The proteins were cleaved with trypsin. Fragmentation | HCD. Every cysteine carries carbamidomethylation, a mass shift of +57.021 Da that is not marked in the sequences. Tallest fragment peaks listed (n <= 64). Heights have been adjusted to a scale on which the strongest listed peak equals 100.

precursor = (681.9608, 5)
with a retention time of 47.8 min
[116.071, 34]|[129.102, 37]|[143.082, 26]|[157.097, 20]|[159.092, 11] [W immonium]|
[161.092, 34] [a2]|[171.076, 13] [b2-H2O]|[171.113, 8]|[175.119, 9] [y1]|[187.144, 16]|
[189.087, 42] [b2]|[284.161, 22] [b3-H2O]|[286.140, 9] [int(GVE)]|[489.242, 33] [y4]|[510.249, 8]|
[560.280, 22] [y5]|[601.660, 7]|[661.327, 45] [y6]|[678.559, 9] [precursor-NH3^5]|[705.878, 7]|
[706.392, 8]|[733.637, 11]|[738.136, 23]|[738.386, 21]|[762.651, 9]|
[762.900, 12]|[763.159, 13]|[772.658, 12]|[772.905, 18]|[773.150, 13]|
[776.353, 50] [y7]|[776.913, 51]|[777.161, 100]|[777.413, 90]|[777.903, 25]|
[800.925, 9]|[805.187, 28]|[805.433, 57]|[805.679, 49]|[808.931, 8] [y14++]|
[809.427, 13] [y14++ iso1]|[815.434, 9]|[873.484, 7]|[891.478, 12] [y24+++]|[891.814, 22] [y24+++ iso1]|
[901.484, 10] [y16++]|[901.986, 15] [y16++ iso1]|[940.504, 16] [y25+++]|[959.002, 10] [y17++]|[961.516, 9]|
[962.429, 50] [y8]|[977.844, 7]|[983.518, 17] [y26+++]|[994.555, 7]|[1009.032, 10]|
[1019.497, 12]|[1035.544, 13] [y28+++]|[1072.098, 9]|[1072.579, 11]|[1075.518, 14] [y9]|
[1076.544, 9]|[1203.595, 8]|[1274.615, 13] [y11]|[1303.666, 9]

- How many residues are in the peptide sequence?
  31 residues.

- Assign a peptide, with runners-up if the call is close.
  {"STIGVEFATRSIQVDGKTIKAQIWDTAGQER": "99%"}

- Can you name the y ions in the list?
  y1, y4, y5, y6, y7, y8, y9, y11, y14, y16, y17, y24, y25, y26 and y28.